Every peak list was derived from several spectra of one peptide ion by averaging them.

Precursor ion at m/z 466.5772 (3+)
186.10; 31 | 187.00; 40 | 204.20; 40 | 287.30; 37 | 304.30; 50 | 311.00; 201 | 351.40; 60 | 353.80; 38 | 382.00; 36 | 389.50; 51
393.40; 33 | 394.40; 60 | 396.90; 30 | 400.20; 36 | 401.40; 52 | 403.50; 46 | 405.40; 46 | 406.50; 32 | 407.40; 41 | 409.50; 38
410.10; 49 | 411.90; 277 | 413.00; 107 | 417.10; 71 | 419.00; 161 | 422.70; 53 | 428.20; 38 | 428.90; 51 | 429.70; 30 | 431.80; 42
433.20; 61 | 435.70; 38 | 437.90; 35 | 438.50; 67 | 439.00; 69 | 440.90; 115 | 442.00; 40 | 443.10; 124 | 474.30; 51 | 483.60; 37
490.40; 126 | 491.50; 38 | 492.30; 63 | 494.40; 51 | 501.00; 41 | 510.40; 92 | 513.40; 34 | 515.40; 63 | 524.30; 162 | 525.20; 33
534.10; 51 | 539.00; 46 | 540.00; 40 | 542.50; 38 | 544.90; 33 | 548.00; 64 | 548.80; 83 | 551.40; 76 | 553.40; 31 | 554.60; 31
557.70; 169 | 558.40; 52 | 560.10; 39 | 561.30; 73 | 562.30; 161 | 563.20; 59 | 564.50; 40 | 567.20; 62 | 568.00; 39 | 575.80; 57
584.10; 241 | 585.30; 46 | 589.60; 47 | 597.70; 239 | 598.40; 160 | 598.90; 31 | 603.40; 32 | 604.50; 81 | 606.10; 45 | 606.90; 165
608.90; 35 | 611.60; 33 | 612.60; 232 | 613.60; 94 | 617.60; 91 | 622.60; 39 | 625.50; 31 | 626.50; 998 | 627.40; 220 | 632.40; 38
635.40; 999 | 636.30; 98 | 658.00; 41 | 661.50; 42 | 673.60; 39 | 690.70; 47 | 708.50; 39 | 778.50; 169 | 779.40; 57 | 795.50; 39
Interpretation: FREETDRIFGK
Estimated confidence: 99%
Theoretical neutral mass: 1396.7099 Da; Share of listed intensity explained: 26%; From protein: Actin-related protein 2/3 complex subunit 2 (arc2, O14241); Protein positions: 184-194; Taxon: Schizosaccharomyces pombe; Residues the ladder does not order: F1-E3, T5-D6, R7-I8
Matched peaks: b10²⁺ at 626.50, b9²⁺ at 597.70, y5²⁺ at 311.00, b6 at 778.50, b8²⁺ at 524.30, y7²⁺ at 419.00, b4 at 562.30, b3 at 433.20, b4 M+1 at 563.20, b6 M+1 at 779.40, y2 at 204.20

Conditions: The analysed material came from Schizosaccharomyces pombe. Fragmentation used: CID. Fragment tolerance: 0.5 m/z.